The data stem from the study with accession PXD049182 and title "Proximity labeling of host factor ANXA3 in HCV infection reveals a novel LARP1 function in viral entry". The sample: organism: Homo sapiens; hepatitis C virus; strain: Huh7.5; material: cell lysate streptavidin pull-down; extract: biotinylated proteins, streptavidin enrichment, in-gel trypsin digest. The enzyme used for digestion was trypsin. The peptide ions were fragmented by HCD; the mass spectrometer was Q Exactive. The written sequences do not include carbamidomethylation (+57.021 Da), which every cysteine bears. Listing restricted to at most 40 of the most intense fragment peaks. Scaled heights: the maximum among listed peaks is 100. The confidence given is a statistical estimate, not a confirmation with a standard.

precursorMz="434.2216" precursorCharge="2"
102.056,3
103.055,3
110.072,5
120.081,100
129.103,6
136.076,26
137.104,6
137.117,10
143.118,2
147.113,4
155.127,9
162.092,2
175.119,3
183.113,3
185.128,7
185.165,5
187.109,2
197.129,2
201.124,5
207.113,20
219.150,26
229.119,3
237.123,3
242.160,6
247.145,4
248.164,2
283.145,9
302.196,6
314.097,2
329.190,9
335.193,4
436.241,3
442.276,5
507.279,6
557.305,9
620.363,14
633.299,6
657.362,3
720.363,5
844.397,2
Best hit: FYDLSSK[Label:13C(6)15N(2)], secure, 98%
Chemical formula: C34[13C]6H58N6[15N]2O13 | Calculated mass: 866.4265 Da | Intensity explained: 57% | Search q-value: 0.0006 | Protein: 26S proteasome non-ATPase regulatory subunit 13 (PSMD13, Q9UNM6) | Protein positions: 155-161 | Stretches of unproven order: none
Annotation:
imm(F): 120.081
imm(Y): 136.076
y(1)-H2O: 137.117
y(1): 155.127
internal LS-H2O: 183.113
internal LS: 201.124
internal DL: 229.119
y(2): 242.160
a(2): 283.145
y(3): 329.190
y(4): 442.276
y(5): 557.305
y(6): 720.363